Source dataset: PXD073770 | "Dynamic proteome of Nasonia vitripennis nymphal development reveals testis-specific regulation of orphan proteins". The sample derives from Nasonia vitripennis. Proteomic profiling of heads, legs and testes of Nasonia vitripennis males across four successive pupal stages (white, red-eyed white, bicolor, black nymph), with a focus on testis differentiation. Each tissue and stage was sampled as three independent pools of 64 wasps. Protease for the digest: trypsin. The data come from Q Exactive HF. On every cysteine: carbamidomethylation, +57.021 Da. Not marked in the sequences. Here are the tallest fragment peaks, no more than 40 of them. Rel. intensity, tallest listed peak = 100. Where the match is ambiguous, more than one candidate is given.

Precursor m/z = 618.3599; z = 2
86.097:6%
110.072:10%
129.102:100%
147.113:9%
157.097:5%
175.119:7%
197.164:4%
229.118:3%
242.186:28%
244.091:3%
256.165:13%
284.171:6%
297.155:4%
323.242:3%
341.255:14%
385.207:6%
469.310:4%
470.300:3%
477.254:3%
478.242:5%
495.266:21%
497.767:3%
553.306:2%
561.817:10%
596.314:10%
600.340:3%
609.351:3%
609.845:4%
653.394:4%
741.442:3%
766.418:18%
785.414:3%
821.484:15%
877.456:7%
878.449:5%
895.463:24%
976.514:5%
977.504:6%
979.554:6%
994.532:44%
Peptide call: LKVEGLTPNHK
Chance of being right: 99%
Molecular formula: C55H94N16O16
Calculated mass: 1234.7034 Da
Mass error: +1.5 ppm
Residues the ladder does not order: G5-L6, P8-N9
Annotated peaks: 86.097 immonium L/I, 110.072 immonium H, 129.102 y(1)-H2O, 147.113 y(1), 229.118 internal VE, 242.186 b(2), 284.171 y(2), 323.242 b(3)-H2O, 341.255 b(3), 470.300 b(4), 477.254 y(4)-H2O, 478.242 y(4)-NH3, 495.266 y(4), 497.767 y(9)^2, 553.306 y(10)-NH3^2, 561.817 y(10)^2, 596.314 y(5), 609.351 p-H2O^2, 609.845 p-NH3^2, 741.442 b(7), 766.418 y(7), 877.456 y(8)-H2O, 895.463 y(8), 976.514 y(9)-H2O, 977.504 y(9)-NH3, 994.532 y(9)
Likely also present: GVVSAPAPSPPKK [z=2] - 157.097 b(2), 256.165 b(3), 469.310 y(4), 653.394 y(6), 821.484 y(8), 979.554 y(10)